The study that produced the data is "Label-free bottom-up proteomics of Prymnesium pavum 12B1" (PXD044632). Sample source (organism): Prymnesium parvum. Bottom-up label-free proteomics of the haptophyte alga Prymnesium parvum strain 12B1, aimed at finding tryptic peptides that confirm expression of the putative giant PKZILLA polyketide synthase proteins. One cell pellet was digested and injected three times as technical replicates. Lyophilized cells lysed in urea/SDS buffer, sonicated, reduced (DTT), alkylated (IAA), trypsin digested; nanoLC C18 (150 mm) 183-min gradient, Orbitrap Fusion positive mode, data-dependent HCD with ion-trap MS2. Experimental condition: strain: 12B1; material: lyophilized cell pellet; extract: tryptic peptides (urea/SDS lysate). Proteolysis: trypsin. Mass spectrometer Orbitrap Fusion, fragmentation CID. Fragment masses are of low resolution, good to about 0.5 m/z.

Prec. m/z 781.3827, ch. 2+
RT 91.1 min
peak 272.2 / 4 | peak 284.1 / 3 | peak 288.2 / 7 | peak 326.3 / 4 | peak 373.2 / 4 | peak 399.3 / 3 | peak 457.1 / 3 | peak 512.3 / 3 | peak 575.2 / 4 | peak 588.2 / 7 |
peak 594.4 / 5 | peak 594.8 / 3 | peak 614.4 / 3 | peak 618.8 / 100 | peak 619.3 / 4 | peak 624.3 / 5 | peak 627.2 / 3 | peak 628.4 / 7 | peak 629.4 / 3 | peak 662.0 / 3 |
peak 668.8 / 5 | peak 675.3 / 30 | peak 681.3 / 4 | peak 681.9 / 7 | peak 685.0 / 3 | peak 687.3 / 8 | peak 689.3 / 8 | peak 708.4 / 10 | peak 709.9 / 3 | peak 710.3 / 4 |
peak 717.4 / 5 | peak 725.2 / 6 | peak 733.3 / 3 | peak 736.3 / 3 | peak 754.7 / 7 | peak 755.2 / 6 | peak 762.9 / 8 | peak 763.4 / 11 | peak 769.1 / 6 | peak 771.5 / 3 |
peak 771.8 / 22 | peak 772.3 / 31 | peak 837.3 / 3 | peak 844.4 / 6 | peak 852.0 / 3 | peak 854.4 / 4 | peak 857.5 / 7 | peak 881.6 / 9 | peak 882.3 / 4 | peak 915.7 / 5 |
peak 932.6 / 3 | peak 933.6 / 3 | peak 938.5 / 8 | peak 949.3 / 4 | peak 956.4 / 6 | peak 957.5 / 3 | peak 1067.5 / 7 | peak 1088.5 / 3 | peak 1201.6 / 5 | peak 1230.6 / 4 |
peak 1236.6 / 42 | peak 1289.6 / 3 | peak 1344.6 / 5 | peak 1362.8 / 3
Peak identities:
y4	512.3
y5-NH3	594.4
b5	624.3
y11^2	689.3
y6	708.4
b6	725.2
p-H2O^2	772.3
b7	854.4
y8	938.5
y9	1067.5
y10	1230.6
b11	1344.6
Peptide call: ALM[Oxidation]YETEPVFFAK
Est. probability: 99%
Theoretical neutral mass: 1560.7534 Da; Matched intensity: 19%; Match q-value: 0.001; Order not fixed by the main ion series: A1-L2, P8-V9, A12-K13